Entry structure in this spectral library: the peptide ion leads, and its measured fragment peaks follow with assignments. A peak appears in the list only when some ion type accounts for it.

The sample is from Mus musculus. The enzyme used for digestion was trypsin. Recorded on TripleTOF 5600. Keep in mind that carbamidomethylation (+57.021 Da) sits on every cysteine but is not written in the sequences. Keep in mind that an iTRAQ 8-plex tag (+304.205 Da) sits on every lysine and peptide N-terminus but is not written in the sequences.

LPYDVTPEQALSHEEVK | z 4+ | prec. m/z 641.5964
1570.826/12 "y11"
1473.771/3 "y10"
1326.727/7 "y9-H2O"
1032.563/6 "y6"
993.545/4 "b6"
945.518/8 "y5"
892.506/6 "b5"
808.467/11 "y4"
793.429/38 "b4"
679.415/9 "y3"
678.418/3 "b3"
550.387/6 "y2"
515.349/4 "b2"
483.180/3 "int. SHEE"
451.314/18 "y1"
418.293/100 "b1"
390.298/12 "a1"
376.149/30 "int. PYD"
355.161/17 "int. PEQ"
316.150/4 "int. DVT"
305.211/18 "tag ion"
261.123/5 "int. PY"
258.108/3 "int. EQ"
227.103/16 "int. PE"
136.076/5 "Imm-Y"
110.072/13 "Imm-H"
Probability correct: 0.99

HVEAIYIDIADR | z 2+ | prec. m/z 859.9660
1277.682/57 "y11"
1245.698/16 "b8"
1178.597/74 "y10"
1049.578/41 "y9"
978.529/22 "y8"
865.452/14 "y7"
854.496/28 "b5"
741.410/32 "b4"
670.389/28 "b3"
589.288/16 "y5"
541.332/30 "b2"
513.343/18 "a2"
474.266/100 "y4"
457.247/11 "y4-NH3"
442.268/93 "b1"
392.185/11 "int. YID"
361.186/11 "y3"
305.212/21 "tag ion"
175.120/71 "y1"
136.077/14 "Imm-Y"
112.089/12 "Imm-R-NH3"
110.074/14 "Imm-H"
Probability correct: 0.99

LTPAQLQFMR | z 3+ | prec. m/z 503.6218
990.512/30 "y8"
893.474/35 "y7"
876.438/18 "y7-NH3"
822.426/36 "y6"
815.490/12 "b5"
805.405/38 "y6-NH3"
694.367/68 "y5"
687.441/18 "b4"
659.439/12 "a4"
581.281/35 "y4"
564.267/23 "y4-NH3"
563.278/13 "y4-H2O"
519.342/47 "b2"
501.331/88 "b2-H2O"
453.233/41 "y3"
436.194/12 "y3-NH3"
418.294/100 "b1"
390.300/17 "a1"
306.159/18 "y2"
297.157/27 "int. PAQ"
289.133/18 "y2-NH3"
242.151/17 "int. QL"
200.102/13 "int. AQ"
175.117/49 "y1"
169.097/18 "int. PA"
158.090/25 "y1-NH3"
141.102/28 "int. PA-CO"
Probability correct: 0.99

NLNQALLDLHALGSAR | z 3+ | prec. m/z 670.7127
1436.802/9 "b10"
1299.747/12 "b9"
1236.706/11 "y12"
1186.685/11 "b8"
1169.640/9 "b8-NH3"
1165.652/29 "y11"
1071.626/9 "b7"
1052.585/47 "y10"
958.573/15 "b6"
939.494/55 "y9"
845.469/78 "b5"
828.444/14 "b5-NH3"
824.467/14 "y8"
817.474/10 "a5"
774.441/23 "b4"
711.385/100 "y7"
694.358/8 "y7-NH3"
646.375/46 "b3"
574.326/97 "y6"
557.302/8 "y6-NH3"
532.331/37 "b2"
504.345/10 "a2"
503.292/38 "y5"
419.251/78 "b1"
390.208/22 "y4"
322.185/13 "int. LHA"
209.104/12 "int. HA"
181.109/10 "int. HA-CO"
175.120/24 "y1"
158.091/9 "y1-NH3"
110.072/42 "Imm-H"
Probability correct: 0.99

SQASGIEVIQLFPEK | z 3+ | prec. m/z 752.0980
1317.753/11 "b10"
1189.675/17 "b9"
1076.598/38 "b8"
1048.589/13 "y6-NH3"
977.518/100 "b7"
959.515/5 "b7-H2O"
937.570/9 "y5"
848.482/28 "b6"
824.478/30 "y4"
735.393/60 "b5"
717.379/10 "b5-H2O"
678.378/8 "b4"
677.415/68 "y3"
591.340/16 "b3"
580.365/14 "y2"
520.308/18 "b2"
502.295/5 "b2-H2O"
451.318/39 "y1"
392.248/10 "b1"
242.150/9 "int. IQ"
214.157/6 "int. IQ-CO"
Probability correct: 0.99